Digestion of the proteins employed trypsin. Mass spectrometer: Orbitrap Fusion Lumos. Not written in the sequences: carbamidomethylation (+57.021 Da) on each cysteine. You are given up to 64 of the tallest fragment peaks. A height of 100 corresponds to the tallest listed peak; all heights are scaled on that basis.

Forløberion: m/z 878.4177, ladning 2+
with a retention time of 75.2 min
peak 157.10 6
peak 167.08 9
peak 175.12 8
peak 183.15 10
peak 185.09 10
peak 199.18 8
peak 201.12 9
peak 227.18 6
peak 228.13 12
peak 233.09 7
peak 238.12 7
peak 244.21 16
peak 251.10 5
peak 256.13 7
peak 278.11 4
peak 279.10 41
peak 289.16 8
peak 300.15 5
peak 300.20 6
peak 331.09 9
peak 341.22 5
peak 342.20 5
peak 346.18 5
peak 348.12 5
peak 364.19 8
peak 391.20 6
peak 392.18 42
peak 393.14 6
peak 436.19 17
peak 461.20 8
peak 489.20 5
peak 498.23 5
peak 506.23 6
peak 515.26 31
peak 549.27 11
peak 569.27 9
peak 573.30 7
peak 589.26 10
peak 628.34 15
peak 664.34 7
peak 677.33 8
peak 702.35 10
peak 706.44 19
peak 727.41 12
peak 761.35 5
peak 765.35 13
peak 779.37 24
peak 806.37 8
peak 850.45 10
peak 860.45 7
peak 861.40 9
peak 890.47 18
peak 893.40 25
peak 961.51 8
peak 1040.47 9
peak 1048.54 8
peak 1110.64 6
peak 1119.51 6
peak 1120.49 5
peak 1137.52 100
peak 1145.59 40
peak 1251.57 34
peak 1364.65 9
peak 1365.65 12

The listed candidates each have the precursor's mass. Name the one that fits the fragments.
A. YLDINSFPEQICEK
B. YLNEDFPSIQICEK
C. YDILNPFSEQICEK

Option C, YDILNPFSEQICEK. Matched b and y ions by option: 9 for A, 5 for B and 12 for C.

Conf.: 0.99
Explained peaks: 436.19 -> y3, 549.27 -> y4, 677.33 -> y5, 806.37 -> y6, 893.40 -> y7, 1040.47 -> y8, 1137.52 -> y9, 569.27 -> y9^2, 1251.57 -> y10, 1364.65 -> y11, 279.10 -> b2, 392.18 -> b3, 1119.51 -> y9-H2O, 1120.49 -> y9-NH3, 251.10 -> a2, 364.19 -> a3, 199.18 -> internal IL-CO, 227.18 -> internal IL, 228.13 -> internal LN, 341.22 -> internal ILN, 342.20 -> internal DIL, 461.20 -> internal PFSE, 589.26 -> internal PFSEQ, 702.35 -> internal PFSEQI, 1365.65 -> y11 M+1